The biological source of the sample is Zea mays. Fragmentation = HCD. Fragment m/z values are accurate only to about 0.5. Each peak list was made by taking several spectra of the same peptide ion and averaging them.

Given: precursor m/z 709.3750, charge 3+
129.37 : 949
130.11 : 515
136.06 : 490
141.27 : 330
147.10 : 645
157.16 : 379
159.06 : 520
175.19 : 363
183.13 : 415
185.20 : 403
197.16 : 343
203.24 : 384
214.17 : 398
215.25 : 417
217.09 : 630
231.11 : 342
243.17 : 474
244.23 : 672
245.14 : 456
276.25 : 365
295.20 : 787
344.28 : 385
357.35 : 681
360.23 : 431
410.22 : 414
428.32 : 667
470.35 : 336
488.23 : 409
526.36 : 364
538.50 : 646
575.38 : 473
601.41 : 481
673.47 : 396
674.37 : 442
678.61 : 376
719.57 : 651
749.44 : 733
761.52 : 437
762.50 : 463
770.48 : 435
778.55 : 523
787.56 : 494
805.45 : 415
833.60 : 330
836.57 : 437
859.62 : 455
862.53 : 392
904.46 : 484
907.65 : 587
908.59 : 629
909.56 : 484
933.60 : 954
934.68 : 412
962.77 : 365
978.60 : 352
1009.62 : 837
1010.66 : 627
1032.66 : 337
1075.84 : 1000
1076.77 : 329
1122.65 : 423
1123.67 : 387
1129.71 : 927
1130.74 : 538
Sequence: PFDQLM(ox)GVFPAASAHALPLK
Confidence: 0.99
Chemical formula: C99H152N24O26S
Calculated monoisotopic mass: 2125.1030 Da
Share of listed intensity explained: 28%
Explained peaks: y1 (147.10); y3 (357.35); y4 (470.35); y6 (678.61); y7 (749.44); y8 (836.57); y9 (907.65); y10 (978.60); y11 (1075.84); y11^2+ (538.50); b3 (360.23); b4 (488.23); b5 (601.41); b7 (805.45); b8 (904.46); a2 (217.09); y11 iso1 (1076.77)